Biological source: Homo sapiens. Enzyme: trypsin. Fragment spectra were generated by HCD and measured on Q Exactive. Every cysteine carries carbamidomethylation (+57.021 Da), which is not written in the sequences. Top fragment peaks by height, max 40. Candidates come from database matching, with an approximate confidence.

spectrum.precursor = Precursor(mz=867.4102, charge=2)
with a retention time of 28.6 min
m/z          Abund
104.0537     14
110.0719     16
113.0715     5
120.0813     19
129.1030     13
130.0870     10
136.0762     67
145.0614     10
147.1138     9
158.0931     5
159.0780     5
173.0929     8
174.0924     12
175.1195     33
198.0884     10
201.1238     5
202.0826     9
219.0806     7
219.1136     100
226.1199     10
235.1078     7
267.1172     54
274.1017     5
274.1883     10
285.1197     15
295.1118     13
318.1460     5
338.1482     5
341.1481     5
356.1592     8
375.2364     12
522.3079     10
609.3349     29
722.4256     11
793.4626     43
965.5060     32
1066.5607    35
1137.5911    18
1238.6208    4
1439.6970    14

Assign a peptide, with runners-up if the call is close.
{"YMSGGTATGDAISFTVR": "99%"}

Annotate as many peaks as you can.
mz,ion
136.0762,Y immonium
267.1172,a_2
793.4626,y_7
1066.5607,y_10
175.1195,y_1
965.5060,y_9
609.3349,y_5
120.0813,F immonium
1137.5911,y_11
1439.6970,y_15
104.0537,M immonium
295.1118,b_2
375.2364,y_3
722.4256,y_6
145.0614,int(SG)
274.1883,y_2
522.3079,y_4
202.0826,int(SGG)
173.0929,int(TA)
235.1078,int(SF)
219.0806,int(MS)
159.0780,int(GT)
158.0931,y_1-NH3
201.1238,int(IS)
274.1017,int(TGD)
1238.6208,y_12

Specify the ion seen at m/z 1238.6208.
m/z 1238.6208 is identified as y_12, representing the last 12 residues (TATGDAISFTVR), charge 1+.

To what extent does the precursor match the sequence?
Compared with the calculated m/z (867.4118), the error amounts to -1.8 ppm.

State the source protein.
Cochlin (COCH, O43405), residues 439 to 455.

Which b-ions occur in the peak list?
b2.